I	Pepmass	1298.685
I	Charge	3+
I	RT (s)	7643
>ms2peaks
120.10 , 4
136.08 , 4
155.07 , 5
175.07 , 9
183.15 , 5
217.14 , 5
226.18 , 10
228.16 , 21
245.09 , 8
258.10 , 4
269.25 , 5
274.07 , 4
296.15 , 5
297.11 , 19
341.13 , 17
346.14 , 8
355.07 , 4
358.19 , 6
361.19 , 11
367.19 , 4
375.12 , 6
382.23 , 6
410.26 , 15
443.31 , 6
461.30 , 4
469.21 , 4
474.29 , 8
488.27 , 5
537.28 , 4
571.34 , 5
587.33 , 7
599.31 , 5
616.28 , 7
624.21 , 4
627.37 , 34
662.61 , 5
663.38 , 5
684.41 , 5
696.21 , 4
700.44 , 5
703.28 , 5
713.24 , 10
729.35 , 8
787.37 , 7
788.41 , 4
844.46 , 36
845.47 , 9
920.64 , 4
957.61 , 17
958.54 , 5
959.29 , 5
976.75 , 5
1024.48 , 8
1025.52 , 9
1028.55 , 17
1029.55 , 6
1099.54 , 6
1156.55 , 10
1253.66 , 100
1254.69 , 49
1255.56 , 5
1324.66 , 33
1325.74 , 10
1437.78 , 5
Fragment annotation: 175.07 y1 +R, 274.07 y2 +V, 361.19 y3 +S, 474.29 y4 +L, 587.33 y5 +L, 700.44 y6 +L, 787.37 y7 +S, 844.46 y8 +G, 957.61 y9 +L, 1028.55 y10 +A, 1099.54 y11 +A, 1156.55 y12 +G, 1253.66 y13 +P, 627.37 y13++, 1324.66 y14 +A, 1437.78 y15 +I, 228.16 b2 +LN, 341.13 b3 +L, 488.27 b4 +F, 616.28 b5 +Q, 729.35 b6 +L, 1024.48 b9 +SAH, 599.31 b5-NH3, 120.10 imm F, 136.08 imm Y, 845.47 y8 isotope, 958.54 y9 isotope, 1029.55 y10 isotope, 1254.69 y13 isotope, 1325.74 y14 isotope
Best hit: LNLFQLSAHPGIVQEGYDETDEIAPGAALGSLLLSVR [99%]
Elemental formula: C174H277N45O56 | Calculated mass: 3893.0211 Da | Matched intensity: 69% | Bond coverage: 21 of 36 | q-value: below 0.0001 | Protein: Putative major capsid protein (SPN3US_0075, G5DEG8) | Taxon: Salmonella phage | Measured neutral mass: 3893.033 Da

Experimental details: Sample from Salmonella phage SPN3US. Recorded for this sample: material: cells; medium: M9CA medium with glucose. The proteins had been digested by trypsin. Spectrometer: Orbitrap Fusion Lumos. Expect fragment mass errors of up to 0.5 m/z.